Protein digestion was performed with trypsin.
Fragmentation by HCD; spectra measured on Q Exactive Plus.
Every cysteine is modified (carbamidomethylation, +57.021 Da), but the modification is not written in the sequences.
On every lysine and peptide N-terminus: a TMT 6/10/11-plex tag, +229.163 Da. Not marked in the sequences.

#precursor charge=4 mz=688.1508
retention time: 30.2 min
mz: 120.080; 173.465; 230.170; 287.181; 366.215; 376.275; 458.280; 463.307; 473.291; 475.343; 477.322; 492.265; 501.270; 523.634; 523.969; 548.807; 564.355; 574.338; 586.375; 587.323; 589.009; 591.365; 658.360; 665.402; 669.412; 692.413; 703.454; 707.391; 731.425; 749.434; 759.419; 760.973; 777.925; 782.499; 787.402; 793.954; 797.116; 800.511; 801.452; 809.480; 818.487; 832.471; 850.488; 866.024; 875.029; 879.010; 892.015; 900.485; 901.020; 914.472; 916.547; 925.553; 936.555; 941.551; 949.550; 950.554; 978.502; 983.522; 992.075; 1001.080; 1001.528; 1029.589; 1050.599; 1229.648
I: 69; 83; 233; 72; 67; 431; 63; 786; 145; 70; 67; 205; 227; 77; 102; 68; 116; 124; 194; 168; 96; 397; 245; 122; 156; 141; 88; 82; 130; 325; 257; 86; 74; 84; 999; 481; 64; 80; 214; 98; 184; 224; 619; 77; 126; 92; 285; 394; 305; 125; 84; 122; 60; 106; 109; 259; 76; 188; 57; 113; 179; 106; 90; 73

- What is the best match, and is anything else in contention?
  LDEAELTLDKITVTGTQSK (0.99)

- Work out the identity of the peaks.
  376.28 = y_1 +K, 463.31 = y_2 +S, 591.37 = y_3 +Q, 692.41 = y_4 +T, 749.43 = y_5 +G, 850.49 = y_6 +T, 949.55 = y_7 +V, 1050.60 = y_8 +T, 760.97 = y_10++ +KI, 818.49 = y_11++ +D, 875.03 = y_12++ +L, 925.55 = y_13++ +T, 458.28 = b_2 +LD, 587.32 = b_3 +E, 658.36 = b_4 +A, 787.40 = b_5 +E, 900.49 = b_6 +L, 1001.53 = b_7 +T, 1229.65 = b_9 +LD, 793.95 = b_10++ +K, 901.02 = b_12++ +IT, 950.55 = b_13++ +V, 1001.08 = b_14++ +T, 1029.59 = b_15++ +G, 574.34 = y_3-NH3, 287.18 = y_3-H2O++, 731.43 = y_5-H2O, 366.22 = y_5-H2O++, 832.47 = y_6-H2O, 809.48 = y_11-H2O++, 866.02 = y_12-H2O++, 916.55 = y_13-H2O++, 983.52 = b_7-H2O, 892.02 = b_12-H2O++, 941.55 = b_13-H2O++, 992.08 = b_14-H2O++, 473.29 = DK internal, 586.38 = LDK internal, 230.17 = tag ion

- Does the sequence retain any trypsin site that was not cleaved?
  1 found, after K10.

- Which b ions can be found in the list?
  b2, b3, b4, b5, b6, b7, b9, b10, b12, b13, b14 and b15.

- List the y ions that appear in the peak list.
  y1, y2, y3, y4, y5, y6, y7, y8, y10, y11, y12 and y13.